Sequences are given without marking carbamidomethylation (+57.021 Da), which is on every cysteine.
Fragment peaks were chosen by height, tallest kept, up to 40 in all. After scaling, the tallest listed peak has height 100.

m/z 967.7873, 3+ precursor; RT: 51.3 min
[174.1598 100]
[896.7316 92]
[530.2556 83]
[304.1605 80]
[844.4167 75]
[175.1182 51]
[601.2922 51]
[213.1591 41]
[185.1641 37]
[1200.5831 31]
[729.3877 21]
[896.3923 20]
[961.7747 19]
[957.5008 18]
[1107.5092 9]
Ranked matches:
1. LHDEYPELNPFTPFDEIDKAPEER: fairly confident, 90%
Modified residues: none; Formula: C131H189N31O44; Precursor error: -3.6 ppm; Intensity explained: 52%; Cleavages seen: 7 of 23
Ions assigned: 175.1182 = y1 | 304.1605 = y2 | 530.2556 = y4 | 601.2922 = y5 | 729.3877 = y6 | 844.4167 = y7 | 957.5008 = y8

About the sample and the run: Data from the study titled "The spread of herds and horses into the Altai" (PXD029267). Ancient human dental calculus from Bronze and Iron Age burials was analysed by shotgun proteomics to detect dietary (dairy) proteins and their animal sources over time. Samples span the Early Bronze Age to the Late Iron Age, and some individuals were extracted twice with different protocols. Peptides were produced with trypsin as the protease. MS used: Q Exactive HF.